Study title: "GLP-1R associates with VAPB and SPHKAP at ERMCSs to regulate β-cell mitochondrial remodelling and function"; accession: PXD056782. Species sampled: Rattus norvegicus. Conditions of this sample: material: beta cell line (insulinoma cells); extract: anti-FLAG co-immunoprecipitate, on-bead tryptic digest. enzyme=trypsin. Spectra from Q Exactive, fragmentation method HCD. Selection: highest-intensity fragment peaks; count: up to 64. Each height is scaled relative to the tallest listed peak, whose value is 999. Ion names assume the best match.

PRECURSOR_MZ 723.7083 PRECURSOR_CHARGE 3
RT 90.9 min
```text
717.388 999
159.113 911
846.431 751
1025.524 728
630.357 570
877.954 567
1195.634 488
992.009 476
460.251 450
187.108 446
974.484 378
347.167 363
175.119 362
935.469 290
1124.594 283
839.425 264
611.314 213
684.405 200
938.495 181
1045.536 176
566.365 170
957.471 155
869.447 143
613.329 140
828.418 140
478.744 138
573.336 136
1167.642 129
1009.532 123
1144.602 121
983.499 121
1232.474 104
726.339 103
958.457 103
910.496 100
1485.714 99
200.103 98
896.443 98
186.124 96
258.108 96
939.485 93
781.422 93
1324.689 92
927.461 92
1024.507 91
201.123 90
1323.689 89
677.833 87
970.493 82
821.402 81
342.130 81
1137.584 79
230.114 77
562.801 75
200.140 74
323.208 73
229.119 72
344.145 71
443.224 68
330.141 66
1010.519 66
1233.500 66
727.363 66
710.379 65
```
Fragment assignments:
175.12,y1 +R
347.17,y3 +GD
460.25,y4 +L
573.34,y5 +I
630.36,y6 +G
717.39,y7 +S
846.43,y8 +E
974.48,y9 +Q
1045.54,y10 +A
1144.60,y11 +V
1485.71,y14 +PED
877.95,y16++ +LR
935.47,y17++ +D
992.01,y18++ +I
187.11,b2 +SV
684.41,b6
910.50,b8 +PE
1025.52,b9 +D
1124.59,b10 +V
562.80,b10++
1195.63,b11 +A
1323.69,b12 +Q
330.14,y3-NH3
443.22,y4-NH3
613.33,y6-NH3
828.42,y8-H2O
957.47,y9-NH3
478.74,y9-H2O++
869.45,y16-NH3++
983.50,y18-NH3++
159.11,a2
1167.64,a11
200.10,int. AQ
201.12,int. ID-CO
229.12,int. ID
230.11,int. QE-CO
258.11,int. QE
342.13,int. PED
344.15,int. EDV
1324.69,b12 isotope
Peptide matches:
1) SVIDLRPEDVAQESGILGDR 0.99
Mods: none | Formula: C91H153N27O34 | Precursor error: -2.0 ppm | Share of listed intensity explained: 81% | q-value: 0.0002 | Organism: Rattus norvegicus | Neutral mass: 2168.103 Da | Order taken from the database: S1-V2, L5-R6, P7-E8, G18-D19